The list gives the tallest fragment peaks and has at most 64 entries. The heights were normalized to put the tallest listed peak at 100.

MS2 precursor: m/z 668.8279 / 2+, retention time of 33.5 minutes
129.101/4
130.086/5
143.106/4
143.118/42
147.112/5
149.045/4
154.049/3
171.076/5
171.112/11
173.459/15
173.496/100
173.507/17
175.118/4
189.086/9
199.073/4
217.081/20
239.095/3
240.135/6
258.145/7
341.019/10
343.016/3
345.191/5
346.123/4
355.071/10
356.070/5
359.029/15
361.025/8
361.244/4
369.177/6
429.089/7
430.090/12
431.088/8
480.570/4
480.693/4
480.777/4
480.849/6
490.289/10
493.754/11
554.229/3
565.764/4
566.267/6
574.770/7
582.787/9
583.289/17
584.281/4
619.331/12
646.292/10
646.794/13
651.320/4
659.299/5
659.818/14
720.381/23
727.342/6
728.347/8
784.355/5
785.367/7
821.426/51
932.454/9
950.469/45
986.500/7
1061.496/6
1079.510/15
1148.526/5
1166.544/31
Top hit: GLSEETTEETLK [99%]
Chemical formula: C55H93N13O25
Theoretical neutral mass: 1335.6406 Da
Explained intensity: 49%
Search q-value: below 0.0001
Neutral mass: 1335.641 Da
Peak assignments:
129.101/4 "y1-H2O"
130.086/5 "y1-NH3"
143.106/4 "none"
143.118/42 "a2"
147.112/5 "y1"
149.045/4 "none"
154.049/3 "none"
171.076/5 "none"
171.112/11 "b2"
173.459/15 "none"
173.496/100 "none"
173.507/17 "none"
175.118/4 "none"
189.086/9 "int. SE-CO"
199.073/4 "int. SE-H2O"
217.081/20 "int. SE"
239.095/3 "none"
240.135/6 "b3-H2O"
258.145/7 "b3"
341.019/10 "none"
343.016/3 "none"
345.191/5 "none"
346.123/4 "int. SEE"
355.071/10 "none"
356.070/5 "none"
359.029/15 "none"
361.025/8 "none"
361.244/4 "y3"
369.177/6 "b4-H2O"
429.089/7 "none"
430.090/12 "none"
431.088/8 "none"
480.570/4 "none"
480.693/4 "none"
480.777/4 "none"
480.849/6 "none"
490.289/10 "y4"
493.754/11 "none"
554.229/3 "none"
565.764/4 "none"
566.267/6 "none"
574.770/7 "y10-H2O++"
582.787/9 "none"
583.289/17 "none"
584.281/4 "none"
619.331/12 "y5"
646.292/10 "none"
646.794/13 "none"
651.320/4 "none"
659.299/5 "none"
659.818/14 "precursor-H2O++"
720.381/23 "y6"
727.342/6 "none"
728.347/8 "none"
784.355/5 "none"
785.367/7 "none"
821.426/51 "y7"
932.454/9 "y8-H2O"
950.469/45 "y8"
986.500/7 "none"
1061.496/6 "y9-H2O"
1079.510/15 "y9"
1148.526/5 "y10-H2O"
1166.544/31 "y10"

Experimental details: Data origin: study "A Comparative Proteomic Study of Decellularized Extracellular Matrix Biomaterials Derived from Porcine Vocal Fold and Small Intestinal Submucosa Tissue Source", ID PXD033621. In terms of species, the sample is from Sus scrofa. Recorded for this sample: material: vocal fold; treatment: native (not decellularized). Digestion of the proteins employed trypsin. Analysis was carried out on Orbitrap Fusion.